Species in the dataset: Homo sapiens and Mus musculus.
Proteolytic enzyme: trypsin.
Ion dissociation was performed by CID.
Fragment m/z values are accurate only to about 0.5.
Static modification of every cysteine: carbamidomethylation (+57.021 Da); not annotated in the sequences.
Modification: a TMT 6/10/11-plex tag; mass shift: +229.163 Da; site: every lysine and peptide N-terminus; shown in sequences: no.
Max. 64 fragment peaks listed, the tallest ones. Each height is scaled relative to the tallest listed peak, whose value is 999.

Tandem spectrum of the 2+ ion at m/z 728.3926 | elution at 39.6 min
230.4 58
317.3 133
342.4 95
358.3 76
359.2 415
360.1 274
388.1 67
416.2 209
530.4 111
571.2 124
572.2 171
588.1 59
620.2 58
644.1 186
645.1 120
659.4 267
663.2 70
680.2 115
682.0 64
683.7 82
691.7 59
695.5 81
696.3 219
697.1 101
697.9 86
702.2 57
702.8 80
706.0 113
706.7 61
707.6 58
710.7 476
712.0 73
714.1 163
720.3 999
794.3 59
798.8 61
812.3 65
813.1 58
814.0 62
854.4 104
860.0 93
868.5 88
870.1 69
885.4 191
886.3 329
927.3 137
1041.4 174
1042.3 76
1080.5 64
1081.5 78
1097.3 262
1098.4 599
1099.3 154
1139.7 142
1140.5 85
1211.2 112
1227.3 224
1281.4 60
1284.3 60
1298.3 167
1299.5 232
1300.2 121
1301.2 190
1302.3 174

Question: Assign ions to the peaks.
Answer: 359.2 [y3]; 571.2 [y5]; 358.3 [y7^2]; 812.3 [y8]; 1139.7 [y12]; 317.3 [b1]; 416.2 [b2]; 530.4 [b3]; 644.1 [b5]; 885.4 [b8]; 1097.3 [b10]; 1281.4 [b12]; 794.3 [y8-18]; 868.5 [b8-17]; 1080.5 [b10-17]; 388.1 [a2]; 720.3 [p-17^2]; 1140.5 [y12 M+1]

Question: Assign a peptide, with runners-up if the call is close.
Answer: SVNGGPGSPDLAR (confidence 0.99)

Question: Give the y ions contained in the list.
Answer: y3, y5, y7, y8 and y12.